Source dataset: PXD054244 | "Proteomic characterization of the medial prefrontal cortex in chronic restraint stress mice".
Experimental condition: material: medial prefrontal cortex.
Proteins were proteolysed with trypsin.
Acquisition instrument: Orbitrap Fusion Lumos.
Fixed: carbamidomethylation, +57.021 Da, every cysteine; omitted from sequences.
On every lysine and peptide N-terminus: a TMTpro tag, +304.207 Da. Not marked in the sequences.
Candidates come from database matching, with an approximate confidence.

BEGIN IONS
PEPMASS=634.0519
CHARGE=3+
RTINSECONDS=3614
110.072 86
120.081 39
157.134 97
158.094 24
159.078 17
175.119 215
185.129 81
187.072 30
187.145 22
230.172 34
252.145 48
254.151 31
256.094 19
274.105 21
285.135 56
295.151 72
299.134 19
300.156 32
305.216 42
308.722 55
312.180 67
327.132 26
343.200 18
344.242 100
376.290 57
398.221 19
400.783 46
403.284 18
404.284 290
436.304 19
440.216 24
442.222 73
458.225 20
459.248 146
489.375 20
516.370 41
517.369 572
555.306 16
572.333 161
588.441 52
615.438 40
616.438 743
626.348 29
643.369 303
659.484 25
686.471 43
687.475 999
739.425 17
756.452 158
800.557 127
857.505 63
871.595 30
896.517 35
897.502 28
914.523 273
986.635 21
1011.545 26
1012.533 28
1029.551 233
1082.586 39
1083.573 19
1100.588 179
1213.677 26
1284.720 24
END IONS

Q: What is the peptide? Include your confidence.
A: VLVALADGTLAIFHR, 99%

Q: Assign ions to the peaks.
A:
- b4, 687.475
- b3, 616.438
- b2, 517.369
- y5, 643.369
- b1, 404.284
- y8, 914.523
- y9, 1029.551
- y1, 175.119
- y10, 1100.588
- y4, 572.333
- y6, 756.452
- y3, 459.248
- b5, 800.557
- internal AL-CO, 157.134
- imm(H), 110.072
- internal AL, 185.129
- y3-NH3, 442.222
- y2-NH3, 295.151
- y2, 312.180
- y7, 857.505
- a1, 376.290
- internal FH, 285.135
- a3, 588.441
- intact tag, 305.216
- imm(F), 120.081
- y10-H2O, 1082.586
- y8-H2O, 896.517
- internal LAD, 300.156
- internal AD, 187.072
- b6, 871.595
- y5-NH3, 626.348
- y8-NH3, 897.502
- y9-NH3, 1012.533
- y11, 1213.677
- y9-H2O, 1011.545
- a4, 659.484
- y12, 1284.720
- y1-NH3, 158.094
- internal DGT, 274.105
- a2, 489.375
- internal DGT-H2O, 256.094
- internal IFH, 398.221
- internal GTLA, 343.200
- internal GT, 159.078
- y6-NH3, 739.425
- y4-NH3, 555.306

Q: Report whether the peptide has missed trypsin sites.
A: No site was missed.